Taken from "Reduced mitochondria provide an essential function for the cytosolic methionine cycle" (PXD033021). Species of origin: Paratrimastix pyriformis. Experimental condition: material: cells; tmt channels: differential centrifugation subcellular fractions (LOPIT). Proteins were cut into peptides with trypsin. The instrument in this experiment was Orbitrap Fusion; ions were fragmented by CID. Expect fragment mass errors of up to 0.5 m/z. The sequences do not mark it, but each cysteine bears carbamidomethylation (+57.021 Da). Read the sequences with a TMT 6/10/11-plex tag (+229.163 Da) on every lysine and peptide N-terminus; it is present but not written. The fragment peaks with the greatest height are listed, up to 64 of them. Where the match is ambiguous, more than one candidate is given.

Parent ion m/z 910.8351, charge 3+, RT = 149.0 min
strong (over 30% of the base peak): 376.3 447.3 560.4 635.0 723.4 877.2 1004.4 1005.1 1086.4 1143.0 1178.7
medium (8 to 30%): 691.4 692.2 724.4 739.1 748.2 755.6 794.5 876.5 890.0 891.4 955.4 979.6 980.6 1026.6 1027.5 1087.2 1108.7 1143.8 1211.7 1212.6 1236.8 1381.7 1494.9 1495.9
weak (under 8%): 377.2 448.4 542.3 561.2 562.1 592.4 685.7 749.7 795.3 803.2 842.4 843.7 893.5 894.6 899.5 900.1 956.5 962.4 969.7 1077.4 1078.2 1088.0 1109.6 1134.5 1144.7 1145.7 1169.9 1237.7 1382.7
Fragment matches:
m/z 1004.4: b17++
m/z 1086.4: b18++
m/z 1143.0: b19++
m/z 447.3: y2
m/z 723.4: y4
m/z 376.3: y1
m/z 560.4: y3
m/z 635.0: b10++
m/z 1026.6: b7
m/z 876.5: b14++
m/z 748.2: b12++
m/z 724.4: y4 13C
m/z 691.4: b11++
m/z 979.6: y7
m/z 794.5: y5
m/z 1108.7: y8
m/z 955.4: b6
m/z 1236.8: y9
m/z 739.1: b12-H2O++
m/z 1027.5: b7 13C
m/z 1494.9: b12
m/z 1495.9: b12 13C
m/z 1211.7: b9
m/z 1381.7: b11
m/z 561.2: y3 13C
m/z 448.4: y2 13C
m/z 1237.7: y9 13C
m/z 795.3: y5 13C
m/z 842.4: b5
m/z 1109.6: y8 13C
m/z 956.5: b6 13C
m/z 592.4: b3
m/z 1382.7: b11 13C
m/z 377.2: y1 13C
Likeliest peptide: QYAYSLAGQGLLQEANAYLAK 0.99
Calculated monoisotopic mass: 2729.4794 Da
Error: +1.5 ppm
Intensity explained: 61%
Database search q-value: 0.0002
Source protein: Sec16 Sec23-binding domain-containing protein (PAPYR_5208, A0ABQ8ULS4)
Protein's organism: Paratrimastix pyriformis
Precursor neutral mass: 2729.483 Da